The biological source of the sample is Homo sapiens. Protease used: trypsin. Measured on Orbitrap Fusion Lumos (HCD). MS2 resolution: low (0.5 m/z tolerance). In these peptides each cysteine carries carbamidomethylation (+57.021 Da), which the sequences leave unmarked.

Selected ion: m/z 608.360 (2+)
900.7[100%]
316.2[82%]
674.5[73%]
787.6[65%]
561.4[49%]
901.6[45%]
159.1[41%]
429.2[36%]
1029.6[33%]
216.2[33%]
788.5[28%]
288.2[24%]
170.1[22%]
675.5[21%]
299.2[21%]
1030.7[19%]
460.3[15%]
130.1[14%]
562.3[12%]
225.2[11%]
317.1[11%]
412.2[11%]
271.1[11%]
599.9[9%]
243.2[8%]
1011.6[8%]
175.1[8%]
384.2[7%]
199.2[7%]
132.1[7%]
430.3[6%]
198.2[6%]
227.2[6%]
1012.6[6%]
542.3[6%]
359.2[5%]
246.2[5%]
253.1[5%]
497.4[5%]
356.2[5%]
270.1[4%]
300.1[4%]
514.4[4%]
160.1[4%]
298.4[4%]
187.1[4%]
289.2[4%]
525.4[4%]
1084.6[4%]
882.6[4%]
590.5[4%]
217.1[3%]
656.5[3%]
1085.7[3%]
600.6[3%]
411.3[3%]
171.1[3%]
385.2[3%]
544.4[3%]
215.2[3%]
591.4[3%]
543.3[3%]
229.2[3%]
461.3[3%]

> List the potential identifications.
  WELLLTTIAR | high

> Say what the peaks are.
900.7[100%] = y8
316.2[82%] = b2
674.5[73%] = y6
787.6[65%] = y7
561.4[49%] = y5
901.6[45%] = y8 M+1
159.1[41%] = ?
429.2[36%] = b3
1029.6[33%] = y9
216.2[33%] = ?
788.5[28%] = y7 M+1
288.2[24%] = a2
170.1[22%] = ?
675.5[21%] = y6 M+1
299.2[21%] = ?
1030.7[19%] = y9 M+1
460.3[15%] = y4
130.1[14%] = ?
562.3[12%] = y5 M+1
225.2[11%] = ?
317.1[11%] = ?
412.2[11%] = b3-NH3
271.1[11%] = ?
599.9[9%] = ?
243.2[8%] = ?
1011.6[8%] = y9-H2O
175.1[8%] = y1
384.2[7%] = ?
199.2[7%] = ?
132.1[7%] = ?
430.3[6%] = b3 M+1
198.2[6%] = ?
227.2[6%] = ?
1012.6[6%] = ?
542.3[6%] = b4
359.2[5%] = y3
246.2[5%] = y2
253.1[5%] = ?
497.4[5%] = ?
356.2[5%] = ?
270.1[4%] = ?
300.1[4%] = ?
514.4[4%] = a4
160.1[4%] = ?
298.4[4%] = ?
187.1[4%] = ?
289.2[4%] = ?
525.4[4%] = ?
1084.6[4%] = ?
882.6[4%] = y8-H2O
590.5[4%] = ?
217.1[3%] = ?
656.5[3%] = y6-H2O
1085.7[3%] = ?
600.6[3%] = ?
411.3[3%] = b3-H2O
171.1[3%] = ?
385.2[3%] = ?
544.4[3%] = y5-NH3
215.2[3%] = ?
591.4[3%] = ?
543.3[3%] = ?
229.2[3%] = y2-NH3
461.3[3%] = y4 M+1

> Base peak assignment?
m/z 900.7, ion y8, the last 8 residues (LLLTTIAR), charge 1+.

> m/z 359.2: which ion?
m/z 359.2 represents y3, namely the last 3 residues (IAR), charge 1+.